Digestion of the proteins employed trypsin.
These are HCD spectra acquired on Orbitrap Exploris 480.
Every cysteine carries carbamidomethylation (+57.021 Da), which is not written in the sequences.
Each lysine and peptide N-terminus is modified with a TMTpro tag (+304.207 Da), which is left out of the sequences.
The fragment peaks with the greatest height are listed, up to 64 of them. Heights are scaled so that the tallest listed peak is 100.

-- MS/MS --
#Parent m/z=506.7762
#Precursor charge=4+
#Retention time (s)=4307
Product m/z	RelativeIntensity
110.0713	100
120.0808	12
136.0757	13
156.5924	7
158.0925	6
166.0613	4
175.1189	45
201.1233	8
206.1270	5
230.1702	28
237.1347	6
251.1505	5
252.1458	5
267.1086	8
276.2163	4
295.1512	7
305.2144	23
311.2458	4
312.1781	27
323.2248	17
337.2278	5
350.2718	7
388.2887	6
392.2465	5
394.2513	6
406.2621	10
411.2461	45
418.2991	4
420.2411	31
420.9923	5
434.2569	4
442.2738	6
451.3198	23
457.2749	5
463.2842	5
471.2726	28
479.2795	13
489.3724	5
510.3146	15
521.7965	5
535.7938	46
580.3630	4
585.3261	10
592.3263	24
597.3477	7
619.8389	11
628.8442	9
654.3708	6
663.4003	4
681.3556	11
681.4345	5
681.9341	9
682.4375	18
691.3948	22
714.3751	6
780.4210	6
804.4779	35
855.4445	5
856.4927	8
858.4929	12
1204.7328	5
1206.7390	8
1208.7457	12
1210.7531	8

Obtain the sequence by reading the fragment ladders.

A neutral mass of 2023.076 Da follows from the precursor at m/z 506.7762 with charge 4+.

We read the y series from the C-terminus, starting from water plus a proton (19.018):
y1 175.1189: +156.1011 = R
y2 312.1781: +137.0592 = H
y3 411.2461: +99.0680 = V
y4 510.3146: +99.0685 = V
y5 597.3477: +87.0331 = S
y6 654.3708: +57.0231 = G
y8 855.4445: +201.0737 = a gap, perhaps N + S
Intact peptide (MH+) less the final y ion: 1168.64 = a stretch that the mass alone does not identify

b series read N-terminus first; origin at a proton (1.007):
b1 406.2621: +405.2548 = T with the terminal +304.21
b2 463.2842: +57.0221 = G
b3 592.3263: +129.0421 = E
b4 691.3948: +99.0685 = V
b5 804.4779: +113.0831 = L/I

The complement of y 855.4445 lies 365.17 from b 804.4779: a stretch that the mass alone does not identify

Result: TGEVL{365.17}{201.0737}GSVVHR, incomplete where a mass is shown. Leu and Ile weigh the same, so both are written L.

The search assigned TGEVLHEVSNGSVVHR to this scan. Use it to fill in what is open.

365.17 = HEV (calculated 365.170)
201.0737 = SN (calculated 201.075)
The peptide's calculated mass is 2023.077 Da.

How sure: 0.99
Assigned peaks: 175.1189: y1 | 312.1781: y2 | 156.5924: y2++ | 411.2461: y3 | 206.1270: y3++ | 510.3146: y4 | 597.3477: y5 | 654.3708: y6 | 855.4445: y8 | 406.2621: b1 | 463.2842: b2 | 592.3263: b3 | 691.3948: b4 | 804.4779: b5 | 471.2726: b6++ | 535.7938: b7++ | 585.3261: b8++ | 628.8442: b9++ | 714.3751: b11++ | 158.0925: y1-NH3 | 295.1512: y2-NH3 | 619.8389: b9-H2O++ | 663.4003: a4 | 237.1347: internal-VH | 251.1505: internal-LH | 267.1086: internal-HE | 110.0713: imm. H | 305.2144: intact tag